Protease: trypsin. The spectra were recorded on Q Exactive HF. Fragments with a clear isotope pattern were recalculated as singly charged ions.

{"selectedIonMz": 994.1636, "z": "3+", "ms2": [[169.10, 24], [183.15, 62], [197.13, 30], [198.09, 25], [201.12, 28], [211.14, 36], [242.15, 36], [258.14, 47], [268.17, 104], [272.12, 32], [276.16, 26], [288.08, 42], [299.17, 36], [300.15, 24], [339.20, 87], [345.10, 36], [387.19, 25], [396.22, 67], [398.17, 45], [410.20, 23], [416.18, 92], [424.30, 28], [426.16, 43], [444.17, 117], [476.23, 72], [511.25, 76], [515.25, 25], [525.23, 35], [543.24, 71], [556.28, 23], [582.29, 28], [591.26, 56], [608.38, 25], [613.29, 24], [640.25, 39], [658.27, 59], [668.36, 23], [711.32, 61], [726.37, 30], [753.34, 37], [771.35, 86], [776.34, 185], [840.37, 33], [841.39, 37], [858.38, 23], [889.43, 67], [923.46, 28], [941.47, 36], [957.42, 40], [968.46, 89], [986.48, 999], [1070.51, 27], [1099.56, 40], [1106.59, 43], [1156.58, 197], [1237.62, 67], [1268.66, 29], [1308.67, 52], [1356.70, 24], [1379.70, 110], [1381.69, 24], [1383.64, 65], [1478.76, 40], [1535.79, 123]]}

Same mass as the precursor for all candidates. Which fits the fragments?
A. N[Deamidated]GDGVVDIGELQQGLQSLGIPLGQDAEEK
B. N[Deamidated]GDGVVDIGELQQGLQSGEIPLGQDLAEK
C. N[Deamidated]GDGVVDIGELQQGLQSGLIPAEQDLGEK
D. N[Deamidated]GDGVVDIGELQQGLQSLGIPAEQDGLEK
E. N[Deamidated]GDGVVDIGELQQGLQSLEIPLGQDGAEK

Candidate A. Matched b and y ions by option: 18 for A, 11 for B, 14 for C, 15 for D and 12 for E.

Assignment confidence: secure, 98%
Marked peaks: 183.15 = IP-CO internal; 201.12 = SL internal; 211.14 = IP internal; 242.15 = LQ internal; 258.14 = y_2-H2O+; 268.17 = GIP internal; 272.12 = DGV internal; 276.16 = y_2+; 288.08 = b_3+; 299.17 = QGL internal; 345.10 = b_4+; 396.22 = PLGQ internal; 416.18 = a_5+; 426.16 = b_5-H2O+; 444.17 = b_5+; 476.23 = y_4+; 511.25 = PLGQD internal; 515.25 = a_6+; 525.23 = b_6-H2O+; 543.24 = b_6+; 582.29 = PLGQDA internal; 591.26 = y_5+; 640.25 = b_7-H2O+; 658.27 = b_7+; 753.34 = b_8-H2O+; 771.35 = b_8+; 776.34 = y_7+; 889.43 = y_8+; 957.42 = b_10+; 968.46 = y_9-H2O+; 986.48 = y_9+; 1070.51 = b_11+; 1099.56 = y_10+; 1156.58 = y_11+; 1356.70 = y_13+; 1383.64 = b_14+